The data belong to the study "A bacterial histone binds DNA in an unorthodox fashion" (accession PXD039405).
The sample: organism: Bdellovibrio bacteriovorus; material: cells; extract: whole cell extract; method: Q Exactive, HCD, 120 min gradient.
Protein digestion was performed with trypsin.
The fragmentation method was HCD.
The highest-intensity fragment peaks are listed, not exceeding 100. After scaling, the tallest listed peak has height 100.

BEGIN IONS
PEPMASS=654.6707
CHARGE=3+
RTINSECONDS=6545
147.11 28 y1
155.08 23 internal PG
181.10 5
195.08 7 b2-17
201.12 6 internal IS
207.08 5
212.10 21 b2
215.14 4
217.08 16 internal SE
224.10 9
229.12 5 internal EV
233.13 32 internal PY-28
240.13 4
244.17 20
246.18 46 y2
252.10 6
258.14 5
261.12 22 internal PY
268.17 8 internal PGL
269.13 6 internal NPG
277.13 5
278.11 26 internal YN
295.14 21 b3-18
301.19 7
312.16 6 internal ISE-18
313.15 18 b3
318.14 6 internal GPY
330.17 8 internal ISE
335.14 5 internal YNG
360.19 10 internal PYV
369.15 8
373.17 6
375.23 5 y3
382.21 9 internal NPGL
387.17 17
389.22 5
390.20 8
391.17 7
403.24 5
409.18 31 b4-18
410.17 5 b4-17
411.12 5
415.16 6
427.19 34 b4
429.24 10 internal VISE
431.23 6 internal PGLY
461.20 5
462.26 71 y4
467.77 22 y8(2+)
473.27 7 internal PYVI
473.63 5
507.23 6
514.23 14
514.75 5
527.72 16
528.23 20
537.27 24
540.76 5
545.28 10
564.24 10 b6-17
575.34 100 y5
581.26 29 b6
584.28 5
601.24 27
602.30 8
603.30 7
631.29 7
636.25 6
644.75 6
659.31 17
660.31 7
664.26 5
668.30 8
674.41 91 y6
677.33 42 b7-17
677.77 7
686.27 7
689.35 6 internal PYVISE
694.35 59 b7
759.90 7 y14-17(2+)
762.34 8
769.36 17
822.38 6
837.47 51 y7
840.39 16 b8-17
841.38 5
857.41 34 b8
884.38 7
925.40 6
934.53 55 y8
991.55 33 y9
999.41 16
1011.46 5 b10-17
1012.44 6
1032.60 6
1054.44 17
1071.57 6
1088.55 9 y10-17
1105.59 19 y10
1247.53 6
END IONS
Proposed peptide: NPTNPGLYNGPYVISEVK
How sure: 95%
Mods: none | Molecular formula: C89H136N22O28 | Precursor error: +0.4 ppm | Intensity explained: 70% | Backbone bonds with an ion: 15 of 17 | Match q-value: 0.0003 | Species: Bdellovibrio bacteriovorus | Precursor neutral mass: 1960.990 Da | Residues whose order the peaks leave open: N1-P2, P5-G6